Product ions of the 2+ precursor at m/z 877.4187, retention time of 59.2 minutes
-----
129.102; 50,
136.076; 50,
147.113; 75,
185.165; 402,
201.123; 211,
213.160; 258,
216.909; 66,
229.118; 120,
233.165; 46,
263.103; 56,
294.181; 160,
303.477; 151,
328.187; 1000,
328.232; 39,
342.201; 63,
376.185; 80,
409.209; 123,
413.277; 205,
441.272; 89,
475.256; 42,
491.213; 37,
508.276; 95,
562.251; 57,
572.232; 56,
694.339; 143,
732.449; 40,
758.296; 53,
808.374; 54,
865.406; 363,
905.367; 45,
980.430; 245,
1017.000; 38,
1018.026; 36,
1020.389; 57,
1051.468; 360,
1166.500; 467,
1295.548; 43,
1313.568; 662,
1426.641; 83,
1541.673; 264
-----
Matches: {"VIDIFDADGNGEVDFK": "99%"}
Modified residues: none | Calculated mass: 1752.8206 Da | Precursor error: +1.3 ppm | Cleavages seen: 13 of 15
Explained peaks:
  129.102 y1-H2O
  147.113 y1
  185.165 a2
  201.123 internal ID-CO
  213.160 b2
  229.118 internal ID
  263.103 internal FD
  294.181 y2
  328.187 b3
  342.201 internal IDI
  376.185 internal DIF
  409.209 y3
  413.277 a4
  441.272 b4
  491.213 internal DIFD
  508.276 y4
  694.339 y6
  808.374 y7
  865.406 y8
  980.430 y9
  1051.468 y10
  1166.500 y11
  1295.548 y12-H2O
  1313.568 y12
  1426.641 y13
  1541.673 y14

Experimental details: Sample source (organism): Drosophila melanogaster. Conditions of this sample: material: cultured cells; medium: Schneider's Drosophila medium; time: 48 h. Proteolytic enzyme: trypsin. MS/MS on Q Exactive HF, fragmentation by HCD.